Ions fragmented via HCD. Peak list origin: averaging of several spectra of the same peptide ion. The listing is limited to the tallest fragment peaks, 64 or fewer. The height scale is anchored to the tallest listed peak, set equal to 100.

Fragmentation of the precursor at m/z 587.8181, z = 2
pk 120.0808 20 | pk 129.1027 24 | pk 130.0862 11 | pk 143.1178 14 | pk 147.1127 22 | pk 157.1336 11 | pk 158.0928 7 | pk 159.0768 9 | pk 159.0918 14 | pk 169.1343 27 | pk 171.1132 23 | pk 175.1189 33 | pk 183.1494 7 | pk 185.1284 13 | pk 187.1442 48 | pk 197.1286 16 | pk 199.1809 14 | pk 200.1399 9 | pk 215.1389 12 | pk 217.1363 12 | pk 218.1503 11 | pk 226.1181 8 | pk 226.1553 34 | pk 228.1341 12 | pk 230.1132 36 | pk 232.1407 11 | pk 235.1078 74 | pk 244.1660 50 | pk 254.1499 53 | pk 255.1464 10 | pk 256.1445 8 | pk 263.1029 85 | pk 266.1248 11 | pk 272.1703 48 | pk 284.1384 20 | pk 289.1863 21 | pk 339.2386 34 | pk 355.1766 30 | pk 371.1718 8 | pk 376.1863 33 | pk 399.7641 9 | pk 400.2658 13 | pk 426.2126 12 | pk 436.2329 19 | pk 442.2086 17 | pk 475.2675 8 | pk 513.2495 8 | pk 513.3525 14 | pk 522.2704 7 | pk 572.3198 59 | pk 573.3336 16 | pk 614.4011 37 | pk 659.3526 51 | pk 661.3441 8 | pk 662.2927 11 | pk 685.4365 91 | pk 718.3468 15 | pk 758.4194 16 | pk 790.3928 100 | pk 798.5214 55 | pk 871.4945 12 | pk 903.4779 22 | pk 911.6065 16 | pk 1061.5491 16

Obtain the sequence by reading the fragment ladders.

The precursor at m/z 587.8181 with charge 2+ has a neutral mass of 1173.622 Da.

y series (read from the C-terminus; start 19.018, water plus a proton):
y1 147.1127: +128.0949 = K
y2 218.1503: +71.0376 = A
y3 289.1863: +71.0360 = A
y4 475.2675: +186.0812 = W
y5 572.3198: +97.0523 = P
y6 659.3526: +87.0328 = S
y7 790.3928: +131.0402 = M
y8 903.4779: +113.0851 = L/I
y10 1061.5491: +158.0712 = tentatively A + S, or G + T, order unknown
Subtracting the last y ion from MH+: 113.08 = L/I

These steps get as far as L(158.0712 Da)LMSPWAAK, leaving the gaps open. Read L as L or I.

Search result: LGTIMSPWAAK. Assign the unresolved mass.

- GT: calculated 158.069, observed 158.0712
The whole peptide comes to 1173.622 Da, against 1173.622 measured.

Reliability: almost certain
Assignments: 147.11 y1 +K, 218.15 y2 +A, 289.19 y3 +A, 475.27 y4 +W, 572.32 y5 +P, 659.35 y6 +S, 790.39 y7 +M, 903.48 y8 +I, 1061.55 y10 +GT, 171.11 b2 +LG, 129.10 y1-H2O, 130.09 y1-NH3, 200.14 y2-H2O, 522.27 y10-H2O++, 254.15 b3-H2O, 143.12 a2, 244.17 a3, 355.18 int PWA, 371.17 int SPW, 426.21 int PWAA, 442.21 int SPWA, 159.09 imm W